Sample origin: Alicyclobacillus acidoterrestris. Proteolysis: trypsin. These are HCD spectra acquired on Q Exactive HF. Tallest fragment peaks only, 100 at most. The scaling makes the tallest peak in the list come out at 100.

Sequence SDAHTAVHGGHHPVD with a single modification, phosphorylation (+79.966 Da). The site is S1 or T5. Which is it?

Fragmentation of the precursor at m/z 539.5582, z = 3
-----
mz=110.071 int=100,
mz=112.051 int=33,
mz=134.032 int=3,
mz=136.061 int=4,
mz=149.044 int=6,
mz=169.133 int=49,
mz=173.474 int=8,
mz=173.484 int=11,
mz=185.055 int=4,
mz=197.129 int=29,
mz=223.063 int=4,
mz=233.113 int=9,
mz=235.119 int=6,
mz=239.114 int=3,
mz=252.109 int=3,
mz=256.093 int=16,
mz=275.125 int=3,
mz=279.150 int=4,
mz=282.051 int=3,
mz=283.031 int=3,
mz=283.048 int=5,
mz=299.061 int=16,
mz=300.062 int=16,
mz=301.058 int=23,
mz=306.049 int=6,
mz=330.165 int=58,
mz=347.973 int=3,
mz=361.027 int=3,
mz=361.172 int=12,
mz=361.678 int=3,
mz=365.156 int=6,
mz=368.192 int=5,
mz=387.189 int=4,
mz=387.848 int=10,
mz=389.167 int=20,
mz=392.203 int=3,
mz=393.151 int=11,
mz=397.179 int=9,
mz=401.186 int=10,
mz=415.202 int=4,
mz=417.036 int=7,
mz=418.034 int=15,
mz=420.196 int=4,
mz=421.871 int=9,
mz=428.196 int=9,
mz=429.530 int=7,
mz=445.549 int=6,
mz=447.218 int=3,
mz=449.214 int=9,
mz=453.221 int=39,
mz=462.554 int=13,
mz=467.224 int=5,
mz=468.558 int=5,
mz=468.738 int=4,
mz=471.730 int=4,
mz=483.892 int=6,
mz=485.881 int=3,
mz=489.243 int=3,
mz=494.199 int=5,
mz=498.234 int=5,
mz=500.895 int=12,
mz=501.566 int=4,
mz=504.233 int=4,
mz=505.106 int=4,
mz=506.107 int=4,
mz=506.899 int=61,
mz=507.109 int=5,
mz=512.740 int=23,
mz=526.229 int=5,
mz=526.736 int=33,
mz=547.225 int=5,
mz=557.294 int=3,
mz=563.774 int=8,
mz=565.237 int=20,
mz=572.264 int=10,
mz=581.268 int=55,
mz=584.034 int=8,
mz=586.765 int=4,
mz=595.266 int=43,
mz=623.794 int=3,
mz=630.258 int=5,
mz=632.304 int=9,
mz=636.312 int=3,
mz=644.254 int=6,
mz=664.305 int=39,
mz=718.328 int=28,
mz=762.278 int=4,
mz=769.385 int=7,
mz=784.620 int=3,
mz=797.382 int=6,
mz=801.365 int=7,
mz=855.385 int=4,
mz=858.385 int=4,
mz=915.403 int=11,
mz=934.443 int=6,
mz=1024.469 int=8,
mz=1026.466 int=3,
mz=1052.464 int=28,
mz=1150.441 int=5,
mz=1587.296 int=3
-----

Site: S1. Peptide: S(+79.97)DAHTAVHGGHHPVD. What is seen for b2 at 283.031, y11 2+ at 563.774 and y12 2+ at 632.304 fits S1 and does not fit T5.

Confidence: 99%
Ion assignments:
110.07: immonium H
506.90: parent-H3PO4 3+
330.17: y3
169.13: internal PV-CO
595.27: b12-H3PO4 2+
664.31: b7-H3PO4
526.74: b11-H3PO4 2+
197.13: internal PV
718.33: y7
1052.46: b11-H3PO4
565.24: b6-H3PO4
389.17: internal HGGH
256.09: b3-H3PO4
393.15: b4-H3PO4
915.40: b10-H3PO4
401.19: b8-H3PO4 2+
233.11: y2
428.20: y8 2+
632.30: y12 2+
449.21: y4-H2O
421.87: y12 3+
563.77: y11 2+
801.37: b8-H3PO4
644.25: b12 2+
483.89: y14 3+
235.12: internal HP
445.55: y13 3+
467.22: y4
494.20: b5-H3PO4
1150.44: b11
185.06: b2-H3PO4
762.28: b7
855.39: y8
858.39: b9-H3PO4
275.13: internal HH
283.03: b2
239.11: internal HT
252.11: internal HGG